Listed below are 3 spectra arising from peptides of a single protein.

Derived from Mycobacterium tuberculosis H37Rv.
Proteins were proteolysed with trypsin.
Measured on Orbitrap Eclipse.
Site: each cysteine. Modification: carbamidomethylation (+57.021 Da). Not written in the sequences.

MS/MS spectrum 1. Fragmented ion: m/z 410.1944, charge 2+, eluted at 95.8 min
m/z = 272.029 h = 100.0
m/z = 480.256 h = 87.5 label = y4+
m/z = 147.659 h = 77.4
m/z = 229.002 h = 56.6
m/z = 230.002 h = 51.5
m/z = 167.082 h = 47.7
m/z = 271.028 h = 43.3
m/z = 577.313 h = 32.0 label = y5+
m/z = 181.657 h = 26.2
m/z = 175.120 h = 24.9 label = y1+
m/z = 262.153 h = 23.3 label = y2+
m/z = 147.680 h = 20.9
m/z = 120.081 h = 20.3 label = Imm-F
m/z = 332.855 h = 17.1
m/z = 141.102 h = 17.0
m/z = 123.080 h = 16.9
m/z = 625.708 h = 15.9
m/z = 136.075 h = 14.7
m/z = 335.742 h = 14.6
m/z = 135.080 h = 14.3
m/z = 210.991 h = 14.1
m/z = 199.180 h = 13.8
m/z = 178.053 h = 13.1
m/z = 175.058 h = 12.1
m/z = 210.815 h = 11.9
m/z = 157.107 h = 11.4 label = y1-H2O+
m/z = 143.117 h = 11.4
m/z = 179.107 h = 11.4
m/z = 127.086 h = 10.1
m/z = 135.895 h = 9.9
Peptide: (pyro)-QMPAFSR
Match probability: 95%
Alternatives: none close

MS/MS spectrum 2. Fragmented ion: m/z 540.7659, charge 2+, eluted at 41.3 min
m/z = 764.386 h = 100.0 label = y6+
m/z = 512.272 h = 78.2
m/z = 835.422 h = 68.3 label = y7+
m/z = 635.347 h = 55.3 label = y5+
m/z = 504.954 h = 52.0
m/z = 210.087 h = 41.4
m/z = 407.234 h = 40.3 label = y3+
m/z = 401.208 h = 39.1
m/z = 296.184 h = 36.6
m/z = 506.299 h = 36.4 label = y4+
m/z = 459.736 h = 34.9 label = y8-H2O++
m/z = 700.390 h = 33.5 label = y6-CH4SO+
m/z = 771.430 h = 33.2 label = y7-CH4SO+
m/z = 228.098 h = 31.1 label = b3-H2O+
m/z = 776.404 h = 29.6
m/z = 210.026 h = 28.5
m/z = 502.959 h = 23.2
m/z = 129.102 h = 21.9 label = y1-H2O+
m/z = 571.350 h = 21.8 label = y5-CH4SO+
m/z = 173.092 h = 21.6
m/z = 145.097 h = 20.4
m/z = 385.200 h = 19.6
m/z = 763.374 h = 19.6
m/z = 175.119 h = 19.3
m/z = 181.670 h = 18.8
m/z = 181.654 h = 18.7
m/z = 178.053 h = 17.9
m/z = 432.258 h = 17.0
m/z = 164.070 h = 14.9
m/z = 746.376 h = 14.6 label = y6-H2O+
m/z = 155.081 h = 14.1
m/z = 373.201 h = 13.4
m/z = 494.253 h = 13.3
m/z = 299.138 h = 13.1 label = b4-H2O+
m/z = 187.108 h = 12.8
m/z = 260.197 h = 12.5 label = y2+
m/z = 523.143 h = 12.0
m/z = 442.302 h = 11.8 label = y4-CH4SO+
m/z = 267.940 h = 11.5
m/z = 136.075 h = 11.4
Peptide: GSTAEEVM(ox)LK
Match probability: 99%
Alternatives: none close

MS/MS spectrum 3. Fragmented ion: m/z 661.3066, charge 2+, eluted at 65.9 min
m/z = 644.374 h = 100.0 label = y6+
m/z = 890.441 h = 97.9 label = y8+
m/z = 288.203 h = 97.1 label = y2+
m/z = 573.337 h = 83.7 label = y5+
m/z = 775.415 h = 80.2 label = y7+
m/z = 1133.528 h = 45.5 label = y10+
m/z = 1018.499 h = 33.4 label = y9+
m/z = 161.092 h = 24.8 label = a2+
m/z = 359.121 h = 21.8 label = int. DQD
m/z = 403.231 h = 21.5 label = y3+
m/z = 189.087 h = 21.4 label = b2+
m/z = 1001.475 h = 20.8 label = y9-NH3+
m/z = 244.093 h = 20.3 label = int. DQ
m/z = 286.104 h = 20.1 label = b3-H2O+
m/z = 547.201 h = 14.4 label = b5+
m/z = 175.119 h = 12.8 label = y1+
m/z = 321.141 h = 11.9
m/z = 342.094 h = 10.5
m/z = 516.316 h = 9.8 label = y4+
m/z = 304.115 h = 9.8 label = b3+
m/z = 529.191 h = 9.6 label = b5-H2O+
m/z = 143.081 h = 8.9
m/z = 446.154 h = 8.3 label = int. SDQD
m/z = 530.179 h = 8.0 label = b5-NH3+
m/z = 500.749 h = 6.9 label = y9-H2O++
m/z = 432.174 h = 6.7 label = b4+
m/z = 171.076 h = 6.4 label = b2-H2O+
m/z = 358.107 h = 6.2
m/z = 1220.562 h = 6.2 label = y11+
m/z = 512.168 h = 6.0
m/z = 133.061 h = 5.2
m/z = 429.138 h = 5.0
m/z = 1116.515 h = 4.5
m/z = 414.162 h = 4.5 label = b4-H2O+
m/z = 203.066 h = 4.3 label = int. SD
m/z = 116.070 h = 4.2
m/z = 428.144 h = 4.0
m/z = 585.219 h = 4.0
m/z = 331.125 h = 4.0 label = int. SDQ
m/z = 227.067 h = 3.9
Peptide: TSDQDMAGLDLR
Match probability: 99%
Alternatives: none close

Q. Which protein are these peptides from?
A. Long-chain-fatty-acid--AMP ligase FadD26 (fadD26, P9WQ43).

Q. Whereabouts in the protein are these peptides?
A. QMPAFSR (156-162), TSDQDMAGLDLR (280-291), GSTAEEVMLK (514-523).

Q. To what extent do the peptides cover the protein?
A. 5% coverage, from 29 of 583 residues.